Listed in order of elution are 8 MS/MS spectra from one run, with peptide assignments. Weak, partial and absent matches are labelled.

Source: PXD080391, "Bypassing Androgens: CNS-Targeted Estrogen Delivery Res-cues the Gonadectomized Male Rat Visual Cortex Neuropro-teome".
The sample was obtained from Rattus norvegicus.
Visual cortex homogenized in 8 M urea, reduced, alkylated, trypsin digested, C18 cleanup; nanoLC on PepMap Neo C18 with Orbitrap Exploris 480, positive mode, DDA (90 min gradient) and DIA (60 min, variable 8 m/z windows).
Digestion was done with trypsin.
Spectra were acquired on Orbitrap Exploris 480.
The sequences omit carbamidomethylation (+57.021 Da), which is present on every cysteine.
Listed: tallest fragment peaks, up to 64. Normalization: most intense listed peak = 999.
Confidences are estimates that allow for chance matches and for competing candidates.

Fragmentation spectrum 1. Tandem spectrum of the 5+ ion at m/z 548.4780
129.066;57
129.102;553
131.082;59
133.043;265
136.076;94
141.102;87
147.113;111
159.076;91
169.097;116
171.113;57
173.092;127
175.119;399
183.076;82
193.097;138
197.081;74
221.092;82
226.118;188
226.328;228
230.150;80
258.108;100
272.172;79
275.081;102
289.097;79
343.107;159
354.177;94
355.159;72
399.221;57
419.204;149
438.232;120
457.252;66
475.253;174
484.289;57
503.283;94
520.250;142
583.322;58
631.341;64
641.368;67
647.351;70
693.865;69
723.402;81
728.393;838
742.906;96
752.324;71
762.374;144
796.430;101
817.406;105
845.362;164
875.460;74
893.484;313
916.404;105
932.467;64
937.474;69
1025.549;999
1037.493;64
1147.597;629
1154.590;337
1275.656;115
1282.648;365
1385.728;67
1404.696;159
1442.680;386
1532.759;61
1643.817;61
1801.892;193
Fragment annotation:
175.119 y1 +R
723.402 y6
475.253 y8++ +PE
1147.597 y10 +PT
1275.656 y11 +Q
1404.696 y12 +E
1532.759 y13 +Q
817.406 y14++ +T
1801.892 y16 +PA
230.150 b2 +TK
583.322 b5 +PQQ
937.474 b9
932.467 y8-NH3
438.232 b4-NH3
226.118 int. PAG
258.108 int. AGE
354.177 int. PQQ
355.159 int. EQP
Match: TKPQQPAGEPATQEQPTPESRHPAR
Reliability: highly likely, 90%
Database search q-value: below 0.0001
Stretches of unproven order: T1-K2, P3-Q5, P6-E9, P10-A11, P16-T17, P18-E19, S20-A24
Further peaks fit a co-eluting peptide: EACQEPASRPEVNR/3 at m/z 548.26, with y9 1025.549, y10 1154.590, y11 1282.648, y12 1442.680

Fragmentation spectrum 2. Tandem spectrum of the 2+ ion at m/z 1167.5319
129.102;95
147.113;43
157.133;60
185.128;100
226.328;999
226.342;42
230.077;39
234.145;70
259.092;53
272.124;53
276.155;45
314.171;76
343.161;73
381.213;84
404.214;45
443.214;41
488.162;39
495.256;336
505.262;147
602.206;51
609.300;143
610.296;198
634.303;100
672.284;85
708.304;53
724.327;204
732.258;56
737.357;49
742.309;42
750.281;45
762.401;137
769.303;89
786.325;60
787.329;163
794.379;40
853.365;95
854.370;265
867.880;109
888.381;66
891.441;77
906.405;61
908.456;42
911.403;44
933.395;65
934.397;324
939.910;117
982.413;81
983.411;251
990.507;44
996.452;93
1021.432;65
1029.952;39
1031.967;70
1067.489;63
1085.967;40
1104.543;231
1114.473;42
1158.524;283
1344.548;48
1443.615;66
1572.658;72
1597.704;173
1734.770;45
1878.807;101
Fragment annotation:
147.113 y1 +K
276.155 y2 +E
404.214 y3 +Q
505.262 y4 +T
634.303 y5 +E
762.401 y6 +K
891.441 y7 +E
990.507 y8 +V
1597.704 y14
1734.770 y15 +H
867.880 y15++
911.403 y16++ +S
1878.807 y17 +G
939.910 y17++
996.452 y18++ +L
1031.967 y19++ +A
1067.489 y20++ +A
272.124 b3 +EAA
343.161 b4 +A
737.357 b8
794.379 b9 +G
1344.548 b14
1443.615 b15 +V
1572.658 b16 +E
1029.952 b20++
129.102 y1-H2O
495.256 b6-H2O
906.405 b18-H2O++
1021.432 b20-NH3++
1085.967 b21-NH3++
1158.524 parent-H2O++
Match: EAAALGSHGSCSSEVEKETQEK
Reliability: almost certain, 99%
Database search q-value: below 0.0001
Stretches of unproven order: E1-A2, S10-E14

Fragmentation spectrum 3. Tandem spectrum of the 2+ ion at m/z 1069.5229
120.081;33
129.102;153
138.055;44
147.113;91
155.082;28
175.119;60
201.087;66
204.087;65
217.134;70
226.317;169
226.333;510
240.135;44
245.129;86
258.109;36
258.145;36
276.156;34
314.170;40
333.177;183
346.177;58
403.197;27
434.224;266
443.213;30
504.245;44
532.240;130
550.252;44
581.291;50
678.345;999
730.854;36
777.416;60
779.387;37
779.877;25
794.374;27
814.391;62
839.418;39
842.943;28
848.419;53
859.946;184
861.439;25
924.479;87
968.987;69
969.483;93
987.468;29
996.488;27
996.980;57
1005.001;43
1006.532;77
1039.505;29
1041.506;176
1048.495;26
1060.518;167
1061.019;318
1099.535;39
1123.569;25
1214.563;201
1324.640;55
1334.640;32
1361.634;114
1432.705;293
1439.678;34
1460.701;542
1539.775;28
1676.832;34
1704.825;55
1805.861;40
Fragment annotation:
147.113 y1 +K
276.156 y2 +E
333.177 y3 +G
434.224 y4 +T
581.291 y5 +F
678.345 y6 +P
777.416 y7 +V
924.479 y8 +F
1039.505 y9 +D
1324.640 y11 +RE
1439.678 y12 +D
848.419 y14++ +QK
969.483 y16++ +LE
1005.001 y17++ +A
201.087 b2 +EA
314.170 b3 +L
443.213 b4 +E
814.391 b7 +QKD
1099.535 b9 +RE
1214.563 b10 +D
1361.634 b11 +F
1460.701 b12 +V
730.854 b12++
779.387 b13++ +P
1704.825 b14 +F
1805.861 b15 +T
129.102 y1-H2O
258.145 y2-H2O
839.418 y14-H2O++
987.468 b17-H2O++
1432.705 a12
1676.832 a14
1060.518 parent-H2O++
1061.019 parent-NH3++
217.134 int. PF-CO
245.129 int. PF
258.109 int. EQ
346.177 int. PFT
403.197 int. PFTG
532.240 int. PFTGE
120.081 imm. F
Match: EALEQKDREDFVPFTGEK
Reliability: almost certain, 99%
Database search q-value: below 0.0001
Stretches of unproven order: Q5-K6, R8-E9

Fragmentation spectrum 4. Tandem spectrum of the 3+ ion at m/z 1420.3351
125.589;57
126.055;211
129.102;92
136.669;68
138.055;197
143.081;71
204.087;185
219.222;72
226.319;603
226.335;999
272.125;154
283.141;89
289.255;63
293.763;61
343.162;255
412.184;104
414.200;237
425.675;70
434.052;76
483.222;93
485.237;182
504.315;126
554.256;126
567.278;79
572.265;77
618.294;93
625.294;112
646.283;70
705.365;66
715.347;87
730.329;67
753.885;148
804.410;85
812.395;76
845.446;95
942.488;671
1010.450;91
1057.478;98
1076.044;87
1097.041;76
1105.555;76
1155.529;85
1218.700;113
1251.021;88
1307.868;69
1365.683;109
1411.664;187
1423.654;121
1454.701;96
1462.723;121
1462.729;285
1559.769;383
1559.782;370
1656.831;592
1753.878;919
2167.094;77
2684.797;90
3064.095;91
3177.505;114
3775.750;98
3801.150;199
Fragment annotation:
504.315 y4
845.446 y7 +PED
942.488 y8 +P
1105.555 y9 +Y
1365.683 y11 +PY
1462.723 y12 +P
1559.769 y13 +P
1656.831 y14 +P
1753.878 y15 +P
2167.094 y19
1454.701 y25++
143.081 b2 +AA
272.125 b3 +E
343.162 b4 +A
414.200 b5 +A
485.237 b6 +A
572.265 b7 +S
554.256 b7-H2O
625.294 b8-H2O
567.278 int. PPEDK
618.294 int. PPPYY
715.347 int. PPPPYY
Match: AAEAAASAYYNPGNPHNVYMPTSQPPPPPYYPPEDKKTQ
Reliability: highly likely, 90%
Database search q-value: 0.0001
Stretches of unproven order: A8-N14, P15-M20, P21-Q24, P29-Y30, P33-D35, K36-Q39

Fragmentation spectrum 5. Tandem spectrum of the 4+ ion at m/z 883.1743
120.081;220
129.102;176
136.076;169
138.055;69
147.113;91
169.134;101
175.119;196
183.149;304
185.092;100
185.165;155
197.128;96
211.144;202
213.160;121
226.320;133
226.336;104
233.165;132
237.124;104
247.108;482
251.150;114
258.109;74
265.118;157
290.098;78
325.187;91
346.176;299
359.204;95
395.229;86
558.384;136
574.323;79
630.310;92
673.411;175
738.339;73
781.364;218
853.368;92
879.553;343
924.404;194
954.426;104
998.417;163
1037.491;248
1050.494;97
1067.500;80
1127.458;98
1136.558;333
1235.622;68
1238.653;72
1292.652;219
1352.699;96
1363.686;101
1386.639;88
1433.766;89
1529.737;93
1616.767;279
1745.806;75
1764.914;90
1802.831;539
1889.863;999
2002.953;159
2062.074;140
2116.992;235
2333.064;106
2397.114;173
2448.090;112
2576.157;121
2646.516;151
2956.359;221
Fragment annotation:
175.119 y1 +R
558.384 y4 +KVR
673.411 y5 +D
1529.737 y13
1616.767 y14 +S
1745.806 y15 +E
1802.831 y16 +G
1889.863 y17 +S
2002.953 y18 +L
2116.992 y19 +N
2333.064 y21 +SE
2448.090 y22 +D
2576.157 y23 +Q
1386.639 y25++ +PV
2956.359 y27 +PS
265.118 b2 +YT
574.323 b5 +VPL
1050.494 y19-NH3++
247.108 b2-H2O
346.176 b3-H2O
237.124 a2
169.134 int. VP-CO
183.149 int. PL-CO
185.092 int. PS
197.128 int. VP
211.144 int. PL
325.187 int. PVQ
395.229 int. PLPS
120.081 imm. F
136.076 imm. Y
Match: YTVPLPSPVQDSENLSGESGSFYEGTDDKVRR
Reliability: almost certain, 99%
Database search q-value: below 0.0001
Stretches of unproven order: Y1-T2, V3-L5, P6-S7, P8-V9, S12-E13, G20-D27, K29-R31

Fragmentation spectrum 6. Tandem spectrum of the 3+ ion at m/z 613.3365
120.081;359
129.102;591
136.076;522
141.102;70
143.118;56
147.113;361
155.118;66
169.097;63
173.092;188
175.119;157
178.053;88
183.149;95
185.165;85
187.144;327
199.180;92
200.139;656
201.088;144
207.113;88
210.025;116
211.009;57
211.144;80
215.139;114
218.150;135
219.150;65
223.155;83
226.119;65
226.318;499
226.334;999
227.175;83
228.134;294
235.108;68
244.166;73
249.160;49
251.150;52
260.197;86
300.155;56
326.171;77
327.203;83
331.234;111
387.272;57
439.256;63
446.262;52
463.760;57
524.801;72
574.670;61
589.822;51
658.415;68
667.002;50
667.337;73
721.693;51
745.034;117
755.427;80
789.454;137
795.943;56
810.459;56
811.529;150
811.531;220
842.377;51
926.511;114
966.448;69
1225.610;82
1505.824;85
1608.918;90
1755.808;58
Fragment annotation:
147.113 y1 +K
260.197 y2 +L
187.144 y3++ +L
811.529 y7
201.088 b2 +AE
129.102 y1-H2O
810.459 y14-H2O++
173.092 a2
326.171 int. PLD
439.256 int. PLDL
120.081 imm. F
136.076 imm. Y
Match: AEAEKTFSYPLDLLLK
Reliability: highly likely, 90%
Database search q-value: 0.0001
Stretches of unproven order: A1-E2, A3-Y9, P10-L13

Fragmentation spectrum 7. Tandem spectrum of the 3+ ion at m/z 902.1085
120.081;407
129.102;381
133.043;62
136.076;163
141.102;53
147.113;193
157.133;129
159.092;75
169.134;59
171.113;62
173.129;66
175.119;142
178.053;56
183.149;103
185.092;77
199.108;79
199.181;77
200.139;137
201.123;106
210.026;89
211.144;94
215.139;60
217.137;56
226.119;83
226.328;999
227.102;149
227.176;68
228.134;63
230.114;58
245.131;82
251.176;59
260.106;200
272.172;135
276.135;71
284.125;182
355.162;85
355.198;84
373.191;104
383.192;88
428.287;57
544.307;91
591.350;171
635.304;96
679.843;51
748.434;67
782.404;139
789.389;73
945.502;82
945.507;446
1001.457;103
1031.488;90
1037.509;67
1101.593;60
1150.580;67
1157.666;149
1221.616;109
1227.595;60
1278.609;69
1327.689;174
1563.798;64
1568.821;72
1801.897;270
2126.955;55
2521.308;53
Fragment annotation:
147.113 y1 +K
591.350 y5
945.502 y8 +PEQ
1101.593 y10 +GV
1327.689 y12 +PE
1001.457 b10
129.102 y1-H2O
120.081 imm. F
136.076 imm. Y
Match: GAGPESEPYIFQTPEGVPEQPSFLK
Reliability: highly likely, 90%
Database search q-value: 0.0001
Stretches of unproven order: G1-I10, F11-T13, P14-E15, G16-V17, P18-Q20, P21-L24

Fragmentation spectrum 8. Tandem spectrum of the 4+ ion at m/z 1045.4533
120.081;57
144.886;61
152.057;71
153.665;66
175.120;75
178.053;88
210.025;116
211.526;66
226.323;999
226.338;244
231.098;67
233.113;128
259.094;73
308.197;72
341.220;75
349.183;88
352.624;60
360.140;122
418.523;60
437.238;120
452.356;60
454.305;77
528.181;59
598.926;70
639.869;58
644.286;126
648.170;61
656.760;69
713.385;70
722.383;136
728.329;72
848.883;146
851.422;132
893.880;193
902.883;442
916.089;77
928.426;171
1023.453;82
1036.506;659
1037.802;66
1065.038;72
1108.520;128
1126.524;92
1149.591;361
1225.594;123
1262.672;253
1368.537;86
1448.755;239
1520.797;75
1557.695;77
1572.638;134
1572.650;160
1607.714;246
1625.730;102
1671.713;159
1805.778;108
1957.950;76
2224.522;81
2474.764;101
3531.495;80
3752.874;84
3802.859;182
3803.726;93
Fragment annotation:
233.113 y2 +VD
1368.537 y12
902.883 y16++
341.220 b4
454.305 b5 +I
928.426 b9
1126.524 b11 +PT
1225.594 b12 +V
893.880 y16-H2O++
1108.520 b11-H2O
1625.730 b16-H2O
Match: LGLGIDEDDPTVDDTSAAVTEEMPPLEGDDDTSRMEEVD
Reliability: about even, 60%